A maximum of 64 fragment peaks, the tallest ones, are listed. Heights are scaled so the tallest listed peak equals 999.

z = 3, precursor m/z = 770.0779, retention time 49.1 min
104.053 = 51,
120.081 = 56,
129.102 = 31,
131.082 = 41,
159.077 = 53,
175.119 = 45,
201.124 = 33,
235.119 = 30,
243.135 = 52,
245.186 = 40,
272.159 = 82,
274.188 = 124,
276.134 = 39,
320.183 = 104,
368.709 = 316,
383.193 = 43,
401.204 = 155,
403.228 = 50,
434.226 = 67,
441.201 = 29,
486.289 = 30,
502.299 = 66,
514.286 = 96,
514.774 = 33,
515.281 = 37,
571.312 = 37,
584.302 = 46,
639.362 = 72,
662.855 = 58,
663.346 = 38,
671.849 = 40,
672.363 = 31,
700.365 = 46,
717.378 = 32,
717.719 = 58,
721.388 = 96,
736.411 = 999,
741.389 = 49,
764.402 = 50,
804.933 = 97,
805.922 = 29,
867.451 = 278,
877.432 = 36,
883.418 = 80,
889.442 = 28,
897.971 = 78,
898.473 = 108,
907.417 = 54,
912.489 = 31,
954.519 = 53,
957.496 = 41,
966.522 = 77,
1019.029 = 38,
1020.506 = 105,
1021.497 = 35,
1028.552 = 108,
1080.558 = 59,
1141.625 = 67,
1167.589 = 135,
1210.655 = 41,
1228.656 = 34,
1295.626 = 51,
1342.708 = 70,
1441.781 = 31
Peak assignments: y1 = 175.119, y2 = 274.188, y3 = 403.228, y4 = 502.299, y5 = 639.362, y5++ = 320.183, y6 = 736.411, y6++ = 368.709, y7 = 867.451, y7++ = 434.226, y8 = 966.522, y9 = 1080.558, y10 = 1167.589, y10++ = 584.302, y14++ = 804.933, y15++ = 897.971, y16++ = 954.519, y17++ = 1019.029, b2 = 159.077, b3 = 272.159, b4 = 401.204, b5 = 514.286, b6 = 700.365, b8 = 957.496, b9 = 1028.552, b9++ = 514.774, b10 = 1141.625, b10++ = 571.312, b11 = 1228.656, b12 = 1342.708, b12++ = 671.849, b13 = 1441.781, b13++ = 721.388, y4-NH3++ = 243.135, b4-H2O = 383.193, b11-H2O = 1210.655, b12-H2O++ = 662.855, b12-NH3++ = 663.346, a2 = 131.082, a5 = 486.289, p-NH3+++ = 764.402, internal LS = 201.124, internal PH = 235.119, M immonium = 104.053, b9++ M+1 = 515.281, y15++ M+1 = 898.473
First choice: SALELWKEALSNVMPHVEVR
Probability correct: 99%
Other contenders: -
Precursor mass error: +3.2 ppm
Share of listed intensity explained: 84%
Bond coverage: 17 of 19
Stretches of unproven order: S1-A2, K7-E8

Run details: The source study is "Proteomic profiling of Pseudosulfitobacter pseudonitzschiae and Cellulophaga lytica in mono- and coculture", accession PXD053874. Organisms in this study: Cellulophaga lytica and Pseudosulfitobacter pseudonitzschiae. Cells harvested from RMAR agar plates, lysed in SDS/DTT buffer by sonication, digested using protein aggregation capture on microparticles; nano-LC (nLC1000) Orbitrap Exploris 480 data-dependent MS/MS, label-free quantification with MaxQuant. Sample details: material: cells from agar colonies; medium: RMAR agar (1.2% agar). Proteins were cut into peptides with trypsin. Note that the data were acquired on Orbitrap Exploris 480 with HCD fragmentation.